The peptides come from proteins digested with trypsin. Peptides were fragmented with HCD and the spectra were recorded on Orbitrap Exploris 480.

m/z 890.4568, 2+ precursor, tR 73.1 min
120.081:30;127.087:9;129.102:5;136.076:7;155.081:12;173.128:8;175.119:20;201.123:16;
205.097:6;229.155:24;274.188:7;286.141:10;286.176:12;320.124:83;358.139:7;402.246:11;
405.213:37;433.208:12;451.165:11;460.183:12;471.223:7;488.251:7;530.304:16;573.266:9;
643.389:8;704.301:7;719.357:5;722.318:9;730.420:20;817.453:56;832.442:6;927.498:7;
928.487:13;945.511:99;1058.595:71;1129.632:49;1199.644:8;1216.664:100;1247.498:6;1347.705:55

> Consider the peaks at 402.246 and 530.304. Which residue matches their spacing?
Gap: 128.058 | Match: glutamine (Q) | Residue mass: 128.059

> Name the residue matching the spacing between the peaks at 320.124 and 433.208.
Taking the difference yields 113.084, in agreement with leucine or isoleucine (L/I), residue mass 113.084.

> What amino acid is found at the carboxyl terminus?
R, that is, arginine.

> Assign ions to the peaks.
120.081 imm F, 173.128 internal SI-28, 175.119 y1, 201.123 internal SI, 205.097 b2, 274.188 y2, 286.141 internal GDI, 320.124 b3, 402.246 y3, 405.213 a4, 433.208 b4, 530.304 y4, 643.389 y5, 704.301 b7-18, 722.318 b7, 730.420 y6, 817.453 y7, 927.498 y8-18, 928.487 y8-17, 945.511 y8, 1058.595 y9, 1129.632 y10, 1199.644 y11-17, 1216.664 y11, 1347.705 y12

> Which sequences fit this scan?
  FGDIMSAIQSSIQQVR | almost certain, 99%

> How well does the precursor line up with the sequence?
Against the calculated m/z of 890.4565, the error is +0.3 ppm.

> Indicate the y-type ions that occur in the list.
y1, y2, y3, y4, y5, y6, y7, y8, y9, y10, y11 and y12.

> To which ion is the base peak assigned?
For m/z 1216.664, the assignment is y11: the last 11 residues (SAIQSSIQQVR), charge 1+.

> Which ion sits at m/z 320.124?
m/z: 320.124 | Ion: b3 | Description: the first 3 residues (FGD), charge 1+